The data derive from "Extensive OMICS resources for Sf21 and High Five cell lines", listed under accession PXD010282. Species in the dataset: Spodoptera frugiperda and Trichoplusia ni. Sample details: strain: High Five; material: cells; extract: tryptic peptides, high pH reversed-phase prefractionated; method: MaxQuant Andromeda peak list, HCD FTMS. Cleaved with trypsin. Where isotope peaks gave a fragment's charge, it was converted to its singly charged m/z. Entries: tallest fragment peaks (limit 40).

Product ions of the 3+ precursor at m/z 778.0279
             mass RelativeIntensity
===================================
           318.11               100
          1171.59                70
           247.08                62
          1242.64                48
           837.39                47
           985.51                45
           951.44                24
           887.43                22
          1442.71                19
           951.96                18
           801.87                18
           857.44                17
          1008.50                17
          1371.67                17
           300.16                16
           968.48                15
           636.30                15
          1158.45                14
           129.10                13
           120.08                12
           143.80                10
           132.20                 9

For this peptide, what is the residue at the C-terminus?
The residue is lysine (K).

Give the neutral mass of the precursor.
The m/z less the proton mass (1.00728), all multiplied by 3, is 2331.062 Da.

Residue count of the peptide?
Length: 21 residues.

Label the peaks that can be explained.
y1-H2O+ 129.10, b2+ 247.08, internal DAI 300.16, b3+ 318.11, y14++ 801.87, y15++ 837.39, y8+ 857.44, y17++ 951.44, y9-NH3+ 968.48, y9+ 985.51, y10+ 1171.59, y11+ 1242.64, y12+ 1371.67, y13+ 1442.71

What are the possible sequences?
- MDAIEVAC[Carbamidomethyl]AEAWQEARPGAEK (99%)